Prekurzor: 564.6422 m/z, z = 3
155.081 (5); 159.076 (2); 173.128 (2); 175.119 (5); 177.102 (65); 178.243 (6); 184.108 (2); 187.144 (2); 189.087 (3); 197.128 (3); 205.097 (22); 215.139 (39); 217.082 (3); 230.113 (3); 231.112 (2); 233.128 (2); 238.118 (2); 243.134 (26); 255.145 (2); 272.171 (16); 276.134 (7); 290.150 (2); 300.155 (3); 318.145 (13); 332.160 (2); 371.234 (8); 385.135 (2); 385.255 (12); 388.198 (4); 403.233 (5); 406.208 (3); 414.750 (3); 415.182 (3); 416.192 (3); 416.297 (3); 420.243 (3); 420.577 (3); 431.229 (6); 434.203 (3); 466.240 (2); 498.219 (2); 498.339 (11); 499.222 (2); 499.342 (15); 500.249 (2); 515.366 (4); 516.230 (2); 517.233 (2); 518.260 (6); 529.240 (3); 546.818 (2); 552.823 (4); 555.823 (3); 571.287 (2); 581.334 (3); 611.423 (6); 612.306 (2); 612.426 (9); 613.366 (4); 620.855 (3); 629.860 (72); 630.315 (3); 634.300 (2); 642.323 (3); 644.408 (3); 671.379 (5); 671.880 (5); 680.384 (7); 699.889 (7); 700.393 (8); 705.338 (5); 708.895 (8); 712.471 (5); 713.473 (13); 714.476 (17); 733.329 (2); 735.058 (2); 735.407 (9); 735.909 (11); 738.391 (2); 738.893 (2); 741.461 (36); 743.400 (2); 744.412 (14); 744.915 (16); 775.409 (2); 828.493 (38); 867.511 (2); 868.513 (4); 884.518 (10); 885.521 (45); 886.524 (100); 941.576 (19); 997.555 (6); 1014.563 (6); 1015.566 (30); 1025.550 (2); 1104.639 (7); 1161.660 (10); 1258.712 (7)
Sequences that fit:
- GFAGTPGYLSPEVLRK	99%
PTMs: none; Calculated mass: 1690.9043 Da; Backbone bonds with an ion: 12 of 15; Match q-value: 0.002; Residues the ladder does not order: G1-F2, L14-K16
Assignments: int PG 155.08, int GT 159.08, a2 177.10, b2 205.10, int AGT 230.11, b3 276.13, int PGY 318.15, y6++ 371.23, a5 406.21, y7++ 414.75, b5-H2O 416.19, y3 416.30, int PGYL 431.23, b5 434.20, y4-NH3 498.34, y4 515.37, int PGYLS 518.26, y9++ 552.82, y10++ 581.33, y11-H2O++ 620.86, y11++ 629.86, y5 644.41, y12-H2O++ 671.38, y12-H2O++ M+1 671.88, y12++ 680.38, y13-H2O++ 699.89, y13-H2O++ M+1 700.39, y13++ 708.90, b8-H2O 733.33, y14-H2O++ 735.41, y14-H2O++ M+1 735.91, y6 741.46, y14++ 744.41, y14++ M+1 744.92, y7 828.49, y8 941.58, y9 1104.64, y10 1161.66, y11 1258.71

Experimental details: Species of origin: Homo sapiens. Conditions of this sample: material: post mortem brain cortex. The digestion used trypsin. Fragmentation by HCD; spectra measured on Orbitrap Fusion Lumos.